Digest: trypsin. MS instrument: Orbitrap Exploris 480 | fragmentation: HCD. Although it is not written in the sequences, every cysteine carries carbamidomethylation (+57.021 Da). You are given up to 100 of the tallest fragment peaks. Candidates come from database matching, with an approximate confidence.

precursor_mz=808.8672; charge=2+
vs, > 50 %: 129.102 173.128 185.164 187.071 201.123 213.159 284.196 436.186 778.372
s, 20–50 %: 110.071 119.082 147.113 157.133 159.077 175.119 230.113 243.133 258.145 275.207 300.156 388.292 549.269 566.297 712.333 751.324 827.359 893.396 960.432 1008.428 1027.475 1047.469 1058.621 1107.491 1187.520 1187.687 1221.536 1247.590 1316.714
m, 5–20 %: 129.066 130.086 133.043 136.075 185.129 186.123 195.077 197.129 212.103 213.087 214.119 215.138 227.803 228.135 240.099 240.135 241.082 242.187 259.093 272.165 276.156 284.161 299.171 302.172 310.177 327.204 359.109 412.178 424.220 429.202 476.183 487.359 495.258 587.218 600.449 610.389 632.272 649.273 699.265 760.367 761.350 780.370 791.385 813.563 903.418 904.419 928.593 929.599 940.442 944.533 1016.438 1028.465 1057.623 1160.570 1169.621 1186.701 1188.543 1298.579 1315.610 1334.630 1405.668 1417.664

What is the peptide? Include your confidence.
SLTQCSLDYICEK (99%)

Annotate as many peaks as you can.
129.102 y1-H2O, 130.086 y1-NH3, 133.043 C(cam) immonium, 136.075 Y immonium, 147.113 y1, 173.128 a2, 201.123 b2, 258.145 y2-H2O, 276.156 y2, 284.161 b3-H2O, 302.172 b3, 436.186 y3, 476.183 int(CSLD), 549.269 y4, 712.333 y5, 827.359 y6, 940.442 y7, 1027.475 y8
Looks chimeric with: VIAINVDDPDAANYK, charge 2, m/z 809.41; its peaks: 213.159 b2, 284.196 b3, 310.177 y2, 424.220 y3, 495.258 y4, 566.297 y5, 610.389 b6, 778.372 y7, 893.396 y8, 1008.428 y9, 1107.491 y10, 1221.536 y11, 1334.630 y12